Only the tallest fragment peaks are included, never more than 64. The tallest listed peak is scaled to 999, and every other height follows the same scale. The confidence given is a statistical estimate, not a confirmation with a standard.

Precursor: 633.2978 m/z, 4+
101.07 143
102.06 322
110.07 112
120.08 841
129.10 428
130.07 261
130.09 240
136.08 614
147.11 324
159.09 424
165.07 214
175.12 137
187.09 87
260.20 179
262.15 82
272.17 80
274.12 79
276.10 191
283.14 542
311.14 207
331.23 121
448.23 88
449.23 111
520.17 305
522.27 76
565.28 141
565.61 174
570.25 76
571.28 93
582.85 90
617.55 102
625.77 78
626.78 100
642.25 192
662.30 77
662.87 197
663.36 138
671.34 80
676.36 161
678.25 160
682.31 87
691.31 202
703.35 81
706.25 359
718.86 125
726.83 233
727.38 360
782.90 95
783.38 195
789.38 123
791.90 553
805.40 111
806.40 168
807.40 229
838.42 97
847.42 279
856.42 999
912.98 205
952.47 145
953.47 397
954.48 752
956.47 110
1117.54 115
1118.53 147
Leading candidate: M[Oxidation]QEDWIEEEC[Carbamidomethyl]HRVEAQLALK
Chance of being right: 99%
Other possibilities: nothing close
PTMs: oxidation on M1 and carbamidomethylation on C10 | Cleavages seen: 10 of 19 | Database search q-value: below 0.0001 | From protein: Syntaphilin (Snph, Q80U23) | Protein positions: 117-136
Annotation:
101.07 143 immonium Q
102.06 322 immonium E
110.07 112 immonium H
120.08 841 unassigned
129.10 428 y1-H2O
130.07 261 unassigned
130.09 240 y1-NH3
136.08 614 unassigned
147.11 324 y1
159.09 424 immonium W
165.07 214 unassigned
175.12 137 unassigned
187.09 87 unassigned
260.20 179 y2
262.15 82 unassigned
272.17 80 unassigned
274.12 79 unassigned
276.10 191 b2
283.14 542 unassigned
311.14 207 unassigned
331.23 121 y3
448.23 88 unassigned
449.23 111 unassigned
520.17 305 b4
522.27 76 unassigned
565.28 141 unassigned
565.61 174 unassigned
570.25 76 unassigned
571.28 93 y14³⁺
582.85 90 y10²⁺
617.55 102 unassigned
625.77 78 unassigned
626.78 100 unassigned
642.25 192 b5-CH4SO
662.30 77 unassigned
662.87 197 unassigned
663.36 138 unassigned
671.34 80 unassigned
676.36 161 unassigned
678.25 160 unassigned
682.31 87 unassigned
691.31 202 unassigned
703.35 81 unassigned
706.25 359 b5
718.86 125 unassigned
726.83 233 unassigned
727.38 360 y12²⁺
782.90 95 y13-H2O²⁺
783.38 195 unassigned
789.38 123 unassigned
791.90 553 y13²⁺
805.40 111 unassigned
806.40 168 unassigned
807.40 229 unassigned
838.42 97 unassigned
847.42 279 y14-H2O²⁺
856.42 999 y14²⁺
912.98 205 unassigned
952.47 145 unassigned
953.47 397 unassigned
954.48 752 unassigned
956.47 110 unassigned
1117.54 115 unassigned
1118.53 147 unassigned

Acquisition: The sample analysed here came from Mus musculus. Digestion was done with trypsin.